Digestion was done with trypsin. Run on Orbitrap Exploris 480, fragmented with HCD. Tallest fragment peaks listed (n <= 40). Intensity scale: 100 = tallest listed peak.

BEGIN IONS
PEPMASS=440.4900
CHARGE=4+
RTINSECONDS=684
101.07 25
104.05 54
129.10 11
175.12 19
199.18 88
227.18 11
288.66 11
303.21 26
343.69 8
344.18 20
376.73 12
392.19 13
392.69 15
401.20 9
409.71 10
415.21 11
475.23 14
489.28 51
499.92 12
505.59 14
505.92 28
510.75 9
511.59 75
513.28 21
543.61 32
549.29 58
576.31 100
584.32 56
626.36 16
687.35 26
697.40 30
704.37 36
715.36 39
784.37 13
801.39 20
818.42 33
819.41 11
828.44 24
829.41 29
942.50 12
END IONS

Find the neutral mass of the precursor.
The calculation (m/z − 1.00728) × 4 returns 1757.931 Da.

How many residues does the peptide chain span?
Its length is 15 residues.

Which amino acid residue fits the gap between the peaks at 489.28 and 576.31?
It works out to 87.03, which fits serine (S) (residue mass 87.03).

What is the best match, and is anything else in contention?
LLQRVEAMNQSGEKR (near certain)

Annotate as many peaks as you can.
175.12: y1
303.21: y2
489.28: y4
576.31: y5
288.66: y5++
704.37: y6
818.42: y7
409.71: y7++
475.23: y8++
510.75: y9++
511.59: y13+++
549.29: y14+++
227.18: b2
687.35: y6-NH3
343.69: y6-H2O++
344.18: y6-NH3++
801.39: y7-NH3
401.20: y7-NH3++
199.18: a2
513.28: internal-QRVE
101.07: imm Q
104.05: imm M

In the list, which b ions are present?
b2.

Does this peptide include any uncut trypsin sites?
2; cleavage was missed after R4 and K14.